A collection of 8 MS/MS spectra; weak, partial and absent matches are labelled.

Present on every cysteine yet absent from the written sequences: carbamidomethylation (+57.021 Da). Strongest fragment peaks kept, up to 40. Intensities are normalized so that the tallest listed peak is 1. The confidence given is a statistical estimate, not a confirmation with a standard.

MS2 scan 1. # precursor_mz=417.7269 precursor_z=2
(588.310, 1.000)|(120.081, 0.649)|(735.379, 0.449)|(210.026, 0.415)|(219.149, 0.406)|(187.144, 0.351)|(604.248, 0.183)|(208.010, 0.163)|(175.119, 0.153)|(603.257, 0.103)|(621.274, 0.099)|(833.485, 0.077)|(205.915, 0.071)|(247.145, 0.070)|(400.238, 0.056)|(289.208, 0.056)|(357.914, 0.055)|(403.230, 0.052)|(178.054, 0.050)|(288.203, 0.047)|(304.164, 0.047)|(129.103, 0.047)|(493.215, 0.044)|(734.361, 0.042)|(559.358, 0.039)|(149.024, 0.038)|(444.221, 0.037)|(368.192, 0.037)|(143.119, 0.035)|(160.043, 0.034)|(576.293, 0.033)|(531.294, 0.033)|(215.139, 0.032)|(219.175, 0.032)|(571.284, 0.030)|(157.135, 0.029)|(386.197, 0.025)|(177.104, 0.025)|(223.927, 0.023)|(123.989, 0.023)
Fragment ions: y1+ (175.119), y3+ (403.230), y5+ (588.310), y6+ (735.379), y6++ (368.192), b2+ (247.145), b3+ (304.164), b5+ (531.294), y5-NH3+ (571.284), a2+ (219.149), F immonium (120.081)
Sequence: VFGQVER
Est. probability: 99%
Next best: none
Modifications: none; Chemical formula: C37H59N11O11; Error: -0.4 ppm; Cleavages seen: 6 of 6; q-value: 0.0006; Neutral mass: 833.439 Da; Termini: one end was not made by the enzyme; Residues the ladder does not order: none

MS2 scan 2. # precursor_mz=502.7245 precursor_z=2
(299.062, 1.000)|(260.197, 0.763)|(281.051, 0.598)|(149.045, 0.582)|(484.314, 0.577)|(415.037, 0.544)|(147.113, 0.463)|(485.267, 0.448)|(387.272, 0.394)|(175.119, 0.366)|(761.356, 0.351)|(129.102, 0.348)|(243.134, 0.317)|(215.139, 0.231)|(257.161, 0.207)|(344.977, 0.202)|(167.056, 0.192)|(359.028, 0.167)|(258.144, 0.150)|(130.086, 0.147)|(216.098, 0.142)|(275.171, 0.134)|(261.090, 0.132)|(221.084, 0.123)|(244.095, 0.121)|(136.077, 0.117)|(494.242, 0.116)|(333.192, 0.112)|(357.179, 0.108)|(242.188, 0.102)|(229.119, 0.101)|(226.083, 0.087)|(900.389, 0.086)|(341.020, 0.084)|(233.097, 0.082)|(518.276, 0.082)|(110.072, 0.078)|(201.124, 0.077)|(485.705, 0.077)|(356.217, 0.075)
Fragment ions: y1+ (147.113), y2+ (333.192), y4+ (518.276), y7+ (761.356), b2+ (244.095), y1-H2O+ (129.102), y1-NH3+ (130.086), b2-H2O+ (226.083), a2+ (216.098)
Sequence: NEGADGQWK
Est. probability: 80%
Next best: none
Neutral mass: 1003.434 Da

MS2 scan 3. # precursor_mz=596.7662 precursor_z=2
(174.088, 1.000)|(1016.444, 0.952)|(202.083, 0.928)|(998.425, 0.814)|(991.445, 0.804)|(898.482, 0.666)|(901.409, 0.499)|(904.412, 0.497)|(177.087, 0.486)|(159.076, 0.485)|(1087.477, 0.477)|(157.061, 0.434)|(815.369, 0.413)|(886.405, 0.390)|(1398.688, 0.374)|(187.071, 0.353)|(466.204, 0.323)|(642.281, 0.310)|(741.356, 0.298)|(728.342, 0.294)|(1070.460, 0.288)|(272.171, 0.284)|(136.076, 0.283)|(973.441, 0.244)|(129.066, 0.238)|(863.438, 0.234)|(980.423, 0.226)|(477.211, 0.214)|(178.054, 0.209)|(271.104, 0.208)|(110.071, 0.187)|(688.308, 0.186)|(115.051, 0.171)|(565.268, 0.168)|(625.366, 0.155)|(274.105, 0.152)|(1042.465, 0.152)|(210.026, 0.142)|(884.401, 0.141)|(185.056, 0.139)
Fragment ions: y2+ (177.087), y7+ (642.281), y8+ (741.356), y9+ (904.412), y10+ (991.445), b2+ (202.083), b6+ (688.308), b9+ (901.409), b10+ (1016.444), b11+ (1087.477), y2-H2O+ (159.076), y3-H2O+ (274.105), y9-H2O+ (886.405), y10-H2O+ (973.441), b2-NH3+ (185.056), b3-H2O+ (271.104), b9-NH3+ (884.401), b10-H2O+ (998.425), b11-NH3+ (1070.460), a2+ (174.088), internal GG (115.051), internal DA (187.071), H immonium (110.071), Y immonium (136.076)
Sequence: NSSYVHGGVDAS
Est. probability: 99%
Next best: none
Modifications: none; Chemical formula: C49H73N15O20; Error: +1.9 ppm; Cleavages seen: 8 of 11; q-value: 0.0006; Neutral mass: 1191.518 Da; Termini: one end was not made by the enzyme; Residues the ladder does not order: N1-S2, G7-V9

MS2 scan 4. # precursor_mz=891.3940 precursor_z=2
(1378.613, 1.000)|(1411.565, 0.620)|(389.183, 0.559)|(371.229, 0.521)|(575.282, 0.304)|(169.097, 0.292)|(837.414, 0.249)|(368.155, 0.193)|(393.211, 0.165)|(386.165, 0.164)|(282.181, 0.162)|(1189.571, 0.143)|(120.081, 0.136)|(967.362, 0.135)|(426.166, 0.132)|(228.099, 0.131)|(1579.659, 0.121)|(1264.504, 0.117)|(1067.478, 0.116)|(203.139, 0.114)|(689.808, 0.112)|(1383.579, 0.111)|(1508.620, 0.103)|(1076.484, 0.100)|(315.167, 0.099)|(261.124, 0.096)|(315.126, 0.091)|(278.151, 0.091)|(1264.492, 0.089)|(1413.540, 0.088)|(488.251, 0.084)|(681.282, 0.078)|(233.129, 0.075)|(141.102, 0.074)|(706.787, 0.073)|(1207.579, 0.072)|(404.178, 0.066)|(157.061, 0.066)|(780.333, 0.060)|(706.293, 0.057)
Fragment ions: y2+ (203.139), y4+ (371.229), y10+ (1067.478), y13+ (1378.613), b5+ (404.178), b10+ (967.362), b13+ (1264.492), b14+ (1411.565), b15+ (1508.620), b16+ (1579.659), b2-H2O+ (157.061), b3-H2O+ (228.099), b4-H2O+ (315.126), b5-H2O+ (386.165), internal AP-CO (141.102), internal AP (169.097), internal PAL (282.181), F immonium (120.081)
Sequence: SSASAPDVDDPEAFPALA, carrying a sodium ion in place of a proton (+21.982 Da) at an undetermined site
Est. probability: 40%
Next best: none
Neutral mass: 1780.773 Da

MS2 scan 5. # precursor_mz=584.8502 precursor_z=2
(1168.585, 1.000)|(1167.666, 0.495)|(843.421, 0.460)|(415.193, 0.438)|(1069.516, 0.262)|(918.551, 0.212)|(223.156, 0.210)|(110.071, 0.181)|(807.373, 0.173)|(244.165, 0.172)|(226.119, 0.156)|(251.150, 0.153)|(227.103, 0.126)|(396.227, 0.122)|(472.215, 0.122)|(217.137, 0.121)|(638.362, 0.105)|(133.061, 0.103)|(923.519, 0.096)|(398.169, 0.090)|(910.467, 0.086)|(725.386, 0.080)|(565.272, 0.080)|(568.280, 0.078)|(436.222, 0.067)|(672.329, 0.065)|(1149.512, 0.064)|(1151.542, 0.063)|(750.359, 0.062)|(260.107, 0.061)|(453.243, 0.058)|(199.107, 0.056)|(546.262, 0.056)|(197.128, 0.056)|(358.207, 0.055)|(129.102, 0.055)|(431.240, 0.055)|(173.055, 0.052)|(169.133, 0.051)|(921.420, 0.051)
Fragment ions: y8+ (918.551), b2+ (251.150), b8+ (923.519), y1-H2O+ (129.102), a2+ (223.156), H immonium (110.071)
Sequence: HIVSLVHHVK
Est. probability: 30%
Next best: none
Neutral mass: 1167.686 Da

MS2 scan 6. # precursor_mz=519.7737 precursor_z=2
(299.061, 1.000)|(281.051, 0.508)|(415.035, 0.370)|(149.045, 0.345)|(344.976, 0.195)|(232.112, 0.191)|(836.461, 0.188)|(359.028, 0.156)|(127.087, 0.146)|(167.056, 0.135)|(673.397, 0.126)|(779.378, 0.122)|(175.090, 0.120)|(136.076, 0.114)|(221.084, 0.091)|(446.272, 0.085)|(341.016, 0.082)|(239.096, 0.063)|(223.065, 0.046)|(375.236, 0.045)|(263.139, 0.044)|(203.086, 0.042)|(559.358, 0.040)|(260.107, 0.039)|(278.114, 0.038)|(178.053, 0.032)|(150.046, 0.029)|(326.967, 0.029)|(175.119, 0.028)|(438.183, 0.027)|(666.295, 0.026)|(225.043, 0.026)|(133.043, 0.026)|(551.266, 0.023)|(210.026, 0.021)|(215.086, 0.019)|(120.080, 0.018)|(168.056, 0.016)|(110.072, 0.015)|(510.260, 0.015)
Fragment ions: y1+ (175.119), y3+ (375.236), y4+ (446.272), y5+ (559.358), y6+ (673.397), y7+ (836.461), b2+ (203.086), a2+ (175.090), Y immonium (136.076)
Sequence: AMYNLASLR
Est. probability: 95%
Next best: none
Modifications: none; Chemical formula: C45H75N13O13S; Error: +0.0 ppm; Cleavages seen: 6 of 8; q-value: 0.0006; Neutral mass: 1037.533 Da; Termini: one end was not made by the enzyme; Residues the ladder does not order: A1-M2, S7-L8

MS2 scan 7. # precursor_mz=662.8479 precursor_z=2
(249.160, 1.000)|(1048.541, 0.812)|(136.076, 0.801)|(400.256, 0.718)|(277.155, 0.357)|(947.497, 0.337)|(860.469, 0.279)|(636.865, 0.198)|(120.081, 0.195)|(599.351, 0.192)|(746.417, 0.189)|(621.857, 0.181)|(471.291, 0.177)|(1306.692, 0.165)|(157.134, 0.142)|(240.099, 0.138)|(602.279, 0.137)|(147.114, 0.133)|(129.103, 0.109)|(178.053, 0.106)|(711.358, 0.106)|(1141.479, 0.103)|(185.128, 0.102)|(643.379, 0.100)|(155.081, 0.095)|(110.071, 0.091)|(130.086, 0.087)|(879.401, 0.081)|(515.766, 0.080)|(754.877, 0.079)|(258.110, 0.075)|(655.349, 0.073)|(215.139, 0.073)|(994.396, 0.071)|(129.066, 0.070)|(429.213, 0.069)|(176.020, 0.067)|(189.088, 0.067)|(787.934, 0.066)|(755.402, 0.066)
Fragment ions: y1+ (147.114), y4+ (400.256), y5+ (471.291), y6+ (599.351), y7+ (746.417), y8+ (860.469), y9+ (947.497), y10+ (1048.541), b2+ (277.155), y1-H2O+ (129.103), y1-NH3+ (130.086), y10-H2O++ (515.766), a2+ (249.160), internal PG (155.081), internal TS (189.088), internal LT (215.139), F immonium (120.081), Y immonium (136.076)
Sequence: YLTSNFQAPGVK
Est. probability: 99%
Next best: none
Modifications: none; Chemical formula: C61H93N15O18; Error: -0.8 ppm; Cleavages seen: 8 of 11; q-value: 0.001; Neutral mass: 1323.681 Da; Termini: one end was not made by the enzyme; Residues the ladder does not order: Y1-L2, P9-V11

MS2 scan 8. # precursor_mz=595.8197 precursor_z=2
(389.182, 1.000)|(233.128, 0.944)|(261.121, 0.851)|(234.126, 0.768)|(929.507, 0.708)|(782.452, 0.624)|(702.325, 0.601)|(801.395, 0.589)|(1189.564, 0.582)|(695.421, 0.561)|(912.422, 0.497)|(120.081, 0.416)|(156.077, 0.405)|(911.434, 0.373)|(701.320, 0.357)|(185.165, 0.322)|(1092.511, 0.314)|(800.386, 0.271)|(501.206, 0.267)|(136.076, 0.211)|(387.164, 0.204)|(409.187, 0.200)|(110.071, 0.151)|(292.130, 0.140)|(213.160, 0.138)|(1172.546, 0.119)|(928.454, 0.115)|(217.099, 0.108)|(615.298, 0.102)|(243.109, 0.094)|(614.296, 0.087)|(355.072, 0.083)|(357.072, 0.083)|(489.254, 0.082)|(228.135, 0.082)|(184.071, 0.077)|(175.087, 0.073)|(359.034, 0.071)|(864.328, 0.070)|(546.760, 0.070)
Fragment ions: y6+ (695.421), y7+ (782.452), y8+ (929.507), b3+ (409.187), a2+ (234.126), F immonium (120.081)
Sequence: NFFSPLNPVR
Est. probability: 70%
Next best: none
Neutral mass: 1189.625 Da

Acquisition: Species: Homo sapiens. The study asks how the ubiquitin ligase adaptor SPOP modifies ZMYND8 in clear cell renal cell carcinoma and drives mTOR inhibitor resistance. For this dataset, tagged ZMYND8 was co-expressed with ubiquitin and SPOP in 293T cells and immunopurified (anti-HA or anti-Flag) to map ubiquitination sites. Proteins were proteolysed with trypsin. Instrument = LTQ Orbitrap Elite. Fragment peaks have been charge-reduced to 1+ wherever their charge could be determined.